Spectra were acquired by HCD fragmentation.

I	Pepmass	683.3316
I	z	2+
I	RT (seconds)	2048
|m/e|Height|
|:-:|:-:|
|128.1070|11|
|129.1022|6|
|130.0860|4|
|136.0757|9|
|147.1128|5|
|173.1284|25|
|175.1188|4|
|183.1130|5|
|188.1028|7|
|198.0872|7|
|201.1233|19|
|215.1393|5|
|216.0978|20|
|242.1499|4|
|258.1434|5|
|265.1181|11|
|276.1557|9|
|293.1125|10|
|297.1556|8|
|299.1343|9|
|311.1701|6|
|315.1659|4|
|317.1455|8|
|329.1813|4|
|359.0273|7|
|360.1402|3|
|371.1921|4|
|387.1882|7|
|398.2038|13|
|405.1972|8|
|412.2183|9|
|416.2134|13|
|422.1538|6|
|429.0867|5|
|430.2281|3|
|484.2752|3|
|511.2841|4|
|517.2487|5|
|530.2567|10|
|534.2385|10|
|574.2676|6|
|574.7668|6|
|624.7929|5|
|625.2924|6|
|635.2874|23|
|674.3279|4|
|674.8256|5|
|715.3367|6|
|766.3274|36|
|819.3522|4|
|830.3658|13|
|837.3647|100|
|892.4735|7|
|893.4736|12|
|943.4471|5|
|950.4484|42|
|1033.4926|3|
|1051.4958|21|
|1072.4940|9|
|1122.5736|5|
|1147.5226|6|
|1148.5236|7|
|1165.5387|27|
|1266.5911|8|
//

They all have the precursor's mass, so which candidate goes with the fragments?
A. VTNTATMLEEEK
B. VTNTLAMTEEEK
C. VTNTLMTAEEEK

Answer: B
For the b and y ions, the match counts are 11 for A, 14 for B and 12 for C.

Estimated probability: 99%
Fragment annotation:
  147.11 y1
  276.16 y2
  405.20 y3
  534.24 y4
  635.29 y5
  766.33 y6
  837.36 y7
  950.45 y8
  1051.50 y9
  1165.54 y10
  1266.59 y11
  201.12 b2
  315.17 b3
  416.21 b4
  129.10 y1-H2O
  130.09 y1-NH3
  258.14 y2-H2O
  387.19 y3-H2O
  819.35 y7-H2O
  1033.49 y9-H2O
  517.25 y9-H2O++
  1147.52 y10-H2O
  574.27 y10-H2O++
  624.79 y11-H2O++
  183.11 b2-H2O
  297.16 b3-H2O
  398.20 b4-H2O
  511.28 b5-H2O
  943.45 b9-H2O
  1072.49 b10-H2O
  173.13 a2
  674.33 p-H2O++
  188.10 internal TN-CO
  198.09 internal TN-H2O
  215.14 internal TL
  216.10 internal TN
  299.13 internal TNT-H2O
  311.17 internal NTL-H2O
  317.15 internal TNT
  329.18 internal NTL
  360.14 internal TEE
  430.23 internal TNTL
  574.77 y10-H2O++ 13C
  625.29 y11-H2O++ 13C
  674.83 p-H2O++ 13C
  1148.52 y10-H2O 13C